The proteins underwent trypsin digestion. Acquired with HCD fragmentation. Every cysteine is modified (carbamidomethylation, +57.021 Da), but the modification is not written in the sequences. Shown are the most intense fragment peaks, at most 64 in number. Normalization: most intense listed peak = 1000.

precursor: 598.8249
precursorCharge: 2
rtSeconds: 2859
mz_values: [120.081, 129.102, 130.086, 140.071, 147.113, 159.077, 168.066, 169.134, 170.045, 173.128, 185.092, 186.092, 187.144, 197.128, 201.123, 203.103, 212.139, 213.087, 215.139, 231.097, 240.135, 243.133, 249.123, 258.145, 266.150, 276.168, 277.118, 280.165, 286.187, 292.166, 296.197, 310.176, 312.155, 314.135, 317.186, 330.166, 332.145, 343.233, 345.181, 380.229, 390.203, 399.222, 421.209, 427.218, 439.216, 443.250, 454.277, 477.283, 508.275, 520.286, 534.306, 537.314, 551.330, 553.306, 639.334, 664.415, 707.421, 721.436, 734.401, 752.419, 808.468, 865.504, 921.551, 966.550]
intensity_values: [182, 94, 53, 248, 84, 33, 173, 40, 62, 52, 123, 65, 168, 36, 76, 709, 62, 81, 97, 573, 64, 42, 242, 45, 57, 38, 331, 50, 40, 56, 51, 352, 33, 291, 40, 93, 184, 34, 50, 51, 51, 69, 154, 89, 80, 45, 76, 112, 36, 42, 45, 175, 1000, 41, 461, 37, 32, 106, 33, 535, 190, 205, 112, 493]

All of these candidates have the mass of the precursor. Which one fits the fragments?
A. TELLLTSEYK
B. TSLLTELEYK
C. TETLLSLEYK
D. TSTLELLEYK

TETLLSLEYK (C). Looking at matched b and y ions, we get 5 for A, 3 for B, 9 for C and 3 for D.

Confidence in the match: 99%
Ion assignments:
- 129.102: y1-H2O
- 130.086: y1-NH3
- 147.113: y1
- 173.128: internal LS-CO
- 187.144: internal TL-CO
- 197.128: internal TL-H2O
- 201.123: internal LS
- 203.103: a2
- 213.087: b2-H2O
- 215.139: internal TL
- 231.097: b2
- 243.133: internal LE
- 292.166: y2-H2O
- 310.176: y2
- 312.155: internal SLE-H2O
- 314.135: b3-H2O
- 330.166: internal SLE
- 332.145: b3
- 421.209: y3-H2O
- 427.218: b4-H2O
- 439.216: y3
- 443.250: internal LSLE
- 639.334: y5
- 734.401: y6-H2O
- 752.419: y6
- 865.504: y7
- 966.550: y8